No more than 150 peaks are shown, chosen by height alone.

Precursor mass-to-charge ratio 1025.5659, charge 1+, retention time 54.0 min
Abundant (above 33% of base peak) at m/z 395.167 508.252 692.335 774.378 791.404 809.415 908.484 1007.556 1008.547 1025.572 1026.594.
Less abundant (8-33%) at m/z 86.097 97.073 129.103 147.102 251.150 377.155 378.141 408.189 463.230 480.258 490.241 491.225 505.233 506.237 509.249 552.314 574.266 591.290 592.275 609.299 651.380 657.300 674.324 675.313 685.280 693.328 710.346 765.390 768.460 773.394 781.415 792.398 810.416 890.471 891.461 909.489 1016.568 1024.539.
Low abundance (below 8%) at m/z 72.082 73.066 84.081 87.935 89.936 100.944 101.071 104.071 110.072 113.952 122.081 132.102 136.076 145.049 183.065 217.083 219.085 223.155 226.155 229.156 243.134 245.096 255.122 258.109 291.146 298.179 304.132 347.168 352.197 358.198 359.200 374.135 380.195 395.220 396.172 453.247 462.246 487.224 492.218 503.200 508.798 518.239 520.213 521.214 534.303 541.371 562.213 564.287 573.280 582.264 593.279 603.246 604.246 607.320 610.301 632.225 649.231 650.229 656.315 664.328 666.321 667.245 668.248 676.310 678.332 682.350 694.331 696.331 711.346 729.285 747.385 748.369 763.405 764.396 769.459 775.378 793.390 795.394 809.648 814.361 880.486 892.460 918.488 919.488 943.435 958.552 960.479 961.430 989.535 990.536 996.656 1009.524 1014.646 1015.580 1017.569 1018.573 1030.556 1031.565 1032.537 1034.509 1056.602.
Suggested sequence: QEHITTVVV
Certainty: 0.99
Competing matches: n/a
Calculated monoisotopic mass: 1024.5553 Da
Error: +3.2 ppm
Backbone bonds with an ion: 7 of 8
Protein's organism: Homo sapiens
Observed mass: 1024.559 Da
Residues the ladder does not order: Q1-E2
Peaks accounted for: imm(V) at 72.082, imm(L/I) at 86.097, a1 at 101.071, imm(H) at 110.072, internal HI-CO at 223.155, internal HI at 251.150, b2 at 258.109, internal HIT at 352.197, internal EHI at 380.195, b3 at 395.167, b3 M+1 at 396.172, internal HITT at 453.247, a4 at 480.258, b4-H2O at 490.241, b4-NH3 at 491.225, b4 at 508.252, b5-H2O at 591.290, b5-NH3 at 592.275, b5-NH3 M+1 at 593.279, b5 at 609.299, b5 M+1 at 610.301, a6 at 682.350, b6-H2O at 692.335, b6 at 710.346, b6 M+1 at 711.346, y7 at 768.460, y7 M+1 at 769.459, a7 at 781.415, b7-H2O at 791.404, b7 at 809.415, b7 M+1 at 810.416, a8 at 880.486, b8-H2O at 890.471, b8-NH3 at 891.461, b8-NH3 M+1 at 892.460, b8 at 908.484, b8 M+1 at 909.489, precursor-H2O at 1007.556

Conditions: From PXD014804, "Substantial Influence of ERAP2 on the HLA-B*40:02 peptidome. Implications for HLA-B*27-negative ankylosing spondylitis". Organism: Homo sapiens. The study asks how the aminopeptidase ERAP2 shapes the peptide repertoire presented by HLA-B*40:02, an MHC class I allele linked to ankylosing spondylitis. HLA-B*40:02-bound peptides from wild-type and CRISPR ERAP2-knockout C1R-B*40:02 transfectant cells were compared by label-free quantitative LC-MS/MS, with three independent preparations per cell line. Digestion enzyme: none used. Precursors were fragmented using HCD; instrument: Q Exactive.